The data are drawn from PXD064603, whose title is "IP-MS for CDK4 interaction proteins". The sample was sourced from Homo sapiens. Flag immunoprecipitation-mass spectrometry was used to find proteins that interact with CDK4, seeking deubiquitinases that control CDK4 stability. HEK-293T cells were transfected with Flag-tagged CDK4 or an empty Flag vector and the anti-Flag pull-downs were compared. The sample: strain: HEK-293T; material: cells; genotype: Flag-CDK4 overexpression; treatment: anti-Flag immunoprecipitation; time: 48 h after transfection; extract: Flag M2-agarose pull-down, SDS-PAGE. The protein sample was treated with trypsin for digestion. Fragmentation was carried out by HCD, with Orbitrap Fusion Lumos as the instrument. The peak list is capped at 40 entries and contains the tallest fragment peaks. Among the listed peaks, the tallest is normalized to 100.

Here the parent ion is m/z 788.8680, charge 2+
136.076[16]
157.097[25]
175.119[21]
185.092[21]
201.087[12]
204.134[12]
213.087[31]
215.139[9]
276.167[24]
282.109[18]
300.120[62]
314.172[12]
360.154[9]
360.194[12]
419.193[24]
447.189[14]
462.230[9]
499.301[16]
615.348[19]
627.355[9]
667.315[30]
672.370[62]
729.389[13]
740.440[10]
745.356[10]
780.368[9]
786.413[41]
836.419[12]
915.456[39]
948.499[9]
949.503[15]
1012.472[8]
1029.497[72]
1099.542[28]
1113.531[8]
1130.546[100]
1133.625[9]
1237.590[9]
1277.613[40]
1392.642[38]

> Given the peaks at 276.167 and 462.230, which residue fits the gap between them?
Observed difference: 186.063. Matching residue: glutamate (E) with carbamidomethylation. Residue mass: 186.064.

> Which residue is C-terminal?
R, arginine.

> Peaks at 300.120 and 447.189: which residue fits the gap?
The step is 147.069; phenylalanine (F) has residue mass 147.068 and matches it.

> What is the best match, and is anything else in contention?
{"SPDFTNENPLE[+57.0215]TR": "85%", "another sequence or form": "15%"}

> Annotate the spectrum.
157.097 -> a2, 175.119 -> y1, 185.092 -> b2, 213.087 -> internal PD, 276.167 -> y2, 282.109 -> b3-H2O, 300.120 -> b3, 360.154 -> internal PDF, 419.193 -> a4, 447.189 -> b4, 462.230 -> y3, 672.370 -> y5, 745.356 -> y12(2+), 786.413 -> y6, 915.456 -> y7, 1012.472 -> y8-NH3, 1029.497 -> y8, 1113.531 -> y9-NH3, 1130.546 -> y9, 1277.613 -> y10, 1392.642 -> y11

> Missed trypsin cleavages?
Missed sites: 0.

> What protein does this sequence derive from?
Sodium/potassium-transporting ATPase subunit alpha-1 (ATP1A1, P05023), residues 228 to 240.